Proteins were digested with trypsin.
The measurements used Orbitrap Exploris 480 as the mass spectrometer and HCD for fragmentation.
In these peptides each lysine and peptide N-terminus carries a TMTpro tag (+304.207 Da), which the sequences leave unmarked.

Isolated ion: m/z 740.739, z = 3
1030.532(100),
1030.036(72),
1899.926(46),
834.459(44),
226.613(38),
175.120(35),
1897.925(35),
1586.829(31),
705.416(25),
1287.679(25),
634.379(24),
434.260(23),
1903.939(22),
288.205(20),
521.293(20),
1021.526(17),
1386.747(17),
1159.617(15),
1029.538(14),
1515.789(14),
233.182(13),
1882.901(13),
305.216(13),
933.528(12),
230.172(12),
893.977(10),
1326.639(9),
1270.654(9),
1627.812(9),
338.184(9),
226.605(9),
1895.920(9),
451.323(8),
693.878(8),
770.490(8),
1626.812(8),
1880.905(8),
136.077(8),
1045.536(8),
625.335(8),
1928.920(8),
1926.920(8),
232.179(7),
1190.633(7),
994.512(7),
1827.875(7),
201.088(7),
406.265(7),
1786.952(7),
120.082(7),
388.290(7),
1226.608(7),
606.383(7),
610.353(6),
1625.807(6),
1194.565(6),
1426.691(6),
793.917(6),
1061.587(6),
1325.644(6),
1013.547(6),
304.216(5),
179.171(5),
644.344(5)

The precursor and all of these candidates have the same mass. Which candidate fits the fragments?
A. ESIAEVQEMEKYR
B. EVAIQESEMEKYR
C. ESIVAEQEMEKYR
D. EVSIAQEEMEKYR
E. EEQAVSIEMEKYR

ESIAEVQEMEKYR, labeled A. Matches among the b and y ions: 21 for A, 9 for B, 16 for C, 9 for D and 9 for E.

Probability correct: 99%
Fragment ions: imm. Y at 136.077, y1 at 175.120, whole tag at 305.216, y2 at 338.184, a1 at 406.265, b1 at 434.260, b2 at 521.293, a3 at 606.383, b3 at 634.379, y7(2+) at 644.344, y8(2+) at 693.878, b4 at 705.416, y3 at 770.490, y10(2+) at 793.917, b5 at 834.459, y12(2+) at 893.977, b6 at 933.528, y5-17 at 1013.547, b7 at 1061.587, y6 at 1159.617, b8 at 1190.633, y7-17 at 1270.654, y7 at 1287.679, y8 at 1386.747, y9 at 1515.789, y10 at 1586.829, y12 at 1786.952